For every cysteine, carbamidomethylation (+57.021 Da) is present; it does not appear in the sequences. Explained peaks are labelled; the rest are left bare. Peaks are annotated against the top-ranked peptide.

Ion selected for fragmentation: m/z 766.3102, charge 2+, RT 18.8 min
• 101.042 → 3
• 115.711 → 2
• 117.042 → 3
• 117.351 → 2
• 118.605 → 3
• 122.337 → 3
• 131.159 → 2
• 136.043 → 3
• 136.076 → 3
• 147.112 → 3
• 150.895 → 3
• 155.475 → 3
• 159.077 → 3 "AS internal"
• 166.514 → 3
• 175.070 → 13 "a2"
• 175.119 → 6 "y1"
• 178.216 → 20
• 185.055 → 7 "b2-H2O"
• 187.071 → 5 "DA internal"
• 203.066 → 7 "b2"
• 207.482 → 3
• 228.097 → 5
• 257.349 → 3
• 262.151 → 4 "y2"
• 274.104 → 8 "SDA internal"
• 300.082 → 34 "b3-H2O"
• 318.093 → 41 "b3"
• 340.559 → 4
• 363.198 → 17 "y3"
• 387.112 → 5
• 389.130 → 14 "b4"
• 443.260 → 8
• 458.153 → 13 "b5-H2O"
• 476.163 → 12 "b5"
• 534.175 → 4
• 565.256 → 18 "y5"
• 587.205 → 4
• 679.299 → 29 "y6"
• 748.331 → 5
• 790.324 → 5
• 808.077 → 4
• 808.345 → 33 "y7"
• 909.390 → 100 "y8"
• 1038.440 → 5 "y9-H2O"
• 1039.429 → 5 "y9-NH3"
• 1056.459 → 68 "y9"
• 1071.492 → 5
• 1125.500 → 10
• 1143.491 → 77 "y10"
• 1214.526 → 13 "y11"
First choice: DSDASFTENSDTSR
Certainty: 99%
Not ruled out: none
Formula: C59H90N18O30
Monoisotopic mass: 1530.6070 Da
Precursor mass error: -0.8 ppm
Explained intensity: 81%
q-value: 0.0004
Neutral mass: 1530.606 Da
Termini: one end was not made by the enzyme
Residues whose order the peaks leave open: D1-S2, S10-D11

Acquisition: Sample details: run type: standard; material: synthetic tryptic peptide pool. Acquisition: HCD on Orbitrap Fusion ETD. Material: synthetic peptides.